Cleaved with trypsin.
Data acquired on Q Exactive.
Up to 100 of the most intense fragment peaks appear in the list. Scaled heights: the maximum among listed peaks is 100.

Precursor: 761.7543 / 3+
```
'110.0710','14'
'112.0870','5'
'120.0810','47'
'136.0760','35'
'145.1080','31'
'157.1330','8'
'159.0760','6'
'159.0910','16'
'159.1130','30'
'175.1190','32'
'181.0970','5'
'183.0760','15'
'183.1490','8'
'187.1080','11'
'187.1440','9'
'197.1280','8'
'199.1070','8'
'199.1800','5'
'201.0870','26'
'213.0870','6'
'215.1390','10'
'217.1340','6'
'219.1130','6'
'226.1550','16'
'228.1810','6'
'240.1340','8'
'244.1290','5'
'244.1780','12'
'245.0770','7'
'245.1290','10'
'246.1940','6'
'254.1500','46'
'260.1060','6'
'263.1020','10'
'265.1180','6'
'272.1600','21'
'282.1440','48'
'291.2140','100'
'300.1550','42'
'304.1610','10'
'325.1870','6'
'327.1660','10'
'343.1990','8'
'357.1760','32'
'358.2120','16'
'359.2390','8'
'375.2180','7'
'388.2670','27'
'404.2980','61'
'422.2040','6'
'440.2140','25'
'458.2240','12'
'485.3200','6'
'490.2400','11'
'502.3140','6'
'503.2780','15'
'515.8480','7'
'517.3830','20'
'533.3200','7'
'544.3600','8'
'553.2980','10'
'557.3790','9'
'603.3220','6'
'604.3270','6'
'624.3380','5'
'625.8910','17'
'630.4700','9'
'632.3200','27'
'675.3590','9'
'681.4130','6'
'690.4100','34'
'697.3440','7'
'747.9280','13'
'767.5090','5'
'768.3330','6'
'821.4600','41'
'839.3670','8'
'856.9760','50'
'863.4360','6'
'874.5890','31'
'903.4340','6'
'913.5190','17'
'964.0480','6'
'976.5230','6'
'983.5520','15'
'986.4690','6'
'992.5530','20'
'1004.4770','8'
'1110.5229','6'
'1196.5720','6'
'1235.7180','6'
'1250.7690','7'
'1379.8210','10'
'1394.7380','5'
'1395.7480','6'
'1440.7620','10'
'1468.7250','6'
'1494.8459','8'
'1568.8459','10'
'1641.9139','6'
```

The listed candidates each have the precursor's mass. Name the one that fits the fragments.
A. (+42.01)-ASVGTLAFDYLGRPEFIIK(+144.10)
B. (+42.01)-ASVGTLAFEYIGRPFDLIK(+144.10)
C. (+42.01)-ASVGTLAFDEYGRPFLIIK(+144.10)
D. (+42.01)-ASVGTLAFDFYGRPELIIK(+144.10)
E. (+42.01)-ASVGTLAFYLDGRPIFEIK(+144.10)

Candidate C. b and y ion matches: 17 for A, 15 for B, 23 for C, 18 for D and 14 for E.

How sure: firm
Assignments: 291.2140 y1, 404.2980 y2, 856.9760 y13++, 282.1440 b3-H2O, 120.0810 imm. F, 300.1550 b3, 821.4600 y12++, 136.0760 imm. Y, 690.4100 y10++, 357.1760 b4, 145.1080 tag ion, 874.5890 y6, 159.1130 int. SV-CO, 201.0870 b2, 440.2140 b5-H2O, 272.1600 a3, 992.5530 y16++, 517.3830 y3, 913.5190 y14++, 625.8910 y9++, 358.2120 int. PFL, 983.5520 y16-H2O++, 183.0760 b2-H2O, 747.9280 y11++, 458.2240 b5, 187.1080 int. SV, 215.1390 int. TL, 263.1020 int. FD, 1379.8210 y10, 245.1290 int. PF, 553.2980 b6-H2O, 187.1440 int. TL-CO, 630.4700 y4, 343.1990 int. GTLA, 544.3600 y8++, 1494.8459 y11, 197.1280 int. TL-H2O, 1250.7690 y9, 515.8480 y7++, 245.0770 int. DE, 217.1340 int. PF-CO, 1641.9139 y12, 681.4130 y10-H2O++, 159.0760 int. GT, 219.1130 int. AF, 964.0480 y15++, 244.1290 int. SVG, 624.3380 b7-H2O, 112.0870 imm. R-NH3